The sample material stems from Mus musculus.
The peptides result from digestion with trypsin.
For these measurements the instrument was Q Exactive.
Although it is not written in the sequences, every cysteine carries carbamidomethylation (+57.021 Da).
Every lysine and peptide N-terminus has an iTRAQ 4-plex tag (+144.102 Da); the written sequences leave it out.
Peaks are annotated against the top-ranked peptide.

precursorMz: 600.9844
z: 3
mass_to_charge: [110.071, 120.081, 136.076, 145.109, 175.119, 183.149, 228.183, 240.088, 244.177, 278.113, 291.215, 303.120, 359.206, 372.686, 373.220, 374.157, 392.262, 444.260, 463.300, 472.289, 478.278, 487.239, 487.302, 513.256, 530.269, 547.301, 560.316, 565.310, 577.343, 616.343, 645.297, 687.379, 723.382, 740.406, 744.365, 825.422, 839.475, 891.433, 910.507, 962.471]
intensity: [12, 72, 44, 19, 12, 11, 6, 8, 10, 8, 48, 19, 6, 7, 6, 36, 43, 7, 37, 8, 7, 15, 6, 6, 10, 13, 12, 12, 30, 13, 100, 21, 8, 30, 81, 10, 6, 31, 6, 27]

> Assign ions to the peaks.
291.215 y1 +K, 392.262 y2 +T, 463.300 y3 +A, 577.343 y4 +N, 740.406 y5 +Y, 839.475 y6 +V, 910.507 y7 +A, 244.177 b1 +V, 359.206 b2 +D, 530.269 b4 +GN, 645.297 b5 +D, 744.365 b6 +V, 891.433 b7 +F, 962.471 b8 +A, 560.316 y4-NH3, 723.382 y5-NH3, 278.113 internal YN, 120.081 Imm-F, 136.076 Imm-Y, 145.109 tag ion

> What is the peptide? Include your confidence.
* VDGNDVFAVYNATK [99%]

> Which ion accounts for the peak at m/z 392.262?
The m/z 392.262 peak is y2, meaning the last 2 residues (TK), charge 1+.